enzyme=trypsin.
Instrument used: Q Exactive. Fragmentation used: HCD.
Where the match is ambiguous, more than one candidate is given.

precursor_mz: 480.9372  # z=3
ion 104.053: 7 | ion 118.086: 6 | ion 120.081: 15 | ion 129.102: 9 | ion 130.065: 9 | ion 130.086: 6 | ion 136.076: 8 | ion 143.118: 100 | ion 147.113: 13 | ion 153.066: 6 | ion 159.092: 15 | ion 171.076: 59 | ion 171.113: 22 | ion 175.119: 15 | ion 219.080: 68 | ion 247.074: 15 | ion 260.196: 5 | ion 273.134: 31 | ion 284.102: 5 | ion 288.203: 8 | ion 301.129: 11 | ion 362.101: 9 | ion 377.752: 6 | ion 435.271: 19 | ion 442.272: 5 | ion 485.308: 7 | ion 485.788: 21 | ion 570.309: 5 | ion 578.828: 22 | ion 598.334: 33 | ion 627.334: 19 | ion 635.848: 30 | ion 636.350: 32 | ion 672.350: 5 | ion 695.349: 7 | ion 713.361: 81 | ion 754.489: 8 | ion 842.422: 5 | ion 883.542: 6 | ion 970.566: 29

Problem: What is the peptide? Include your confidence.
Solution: GLNWSELRPQLK 99%

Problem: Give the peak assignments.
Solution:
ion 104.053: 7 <unassigned> | ion 118.086: 6 <unassigned> | ion 120.081: 15 <unassigned> | ion 129.102: 9 <y1-H2O> | ion 130.065: 9 <unassigned> | ion 130.086: 6 <y1-NH3> | ion 136.076: 8 <unassigned> | ion 143.118: 100 <a2> | ion 147.113: 13 <y1> | ion 153.066: 6 <unassigned> | ion 159.092: 15 <imm(W)> | ion 171.076: 59 <unassigned> | ion 171.113: 22 <b2> | ion 175.119: 15 <unassigned> | ion 219.080: 68 <unassigned> | ion 247.074: 15 <unassigned> | ion 260.196: 5 <y2> | ion 273.134: 31 <int(NW-CO)> | ion 284.102: 5 <unassigned> | ion 288.203: 8 <unassigned> | ion 301.129: 11 <int(NW)> | ion 362.101: 9 <unassigned> | ion 377.752: 6 <y6++> | ion 435.271: 19 <unassigned> | ion 442.272: 5 <y7++> | ion 485.308: 7 <y4> | ion 485.788: 21 <y8++> | ion 570.309: 5 <y9-NH3++> | ion 578.828: 22 <y9++> | ion 598.334: 33 <unassigned> | ion 627.334: 19 <y10-NH3++> | ion 635.848: 30 <y10++> | ion 636.350: 32 <y10++ 13C> | ion 672.350: 5 <unassigned> | ion 695.349: 7 <unassigned> | ion 713.361: 81 <unassigned> | ion 754.489: 8 <y6> | ion 842.422: 5 <unassigned> | ion 883.542: 6 <y7> | ion 970.566: 29 <y8>

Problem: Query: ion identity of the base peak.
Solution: m/z 143.118: a2, the first 2 residues (GL), charge 1+, minus CO.

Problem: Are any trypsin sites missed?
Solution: Zero missed sites.

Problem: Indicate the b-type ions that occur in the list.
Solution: b2.

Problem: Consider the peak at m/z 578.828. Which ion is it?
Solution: Identity of m/z 578.828: y9++ - the last 9 residues (WSELRPQLK), charge 2+.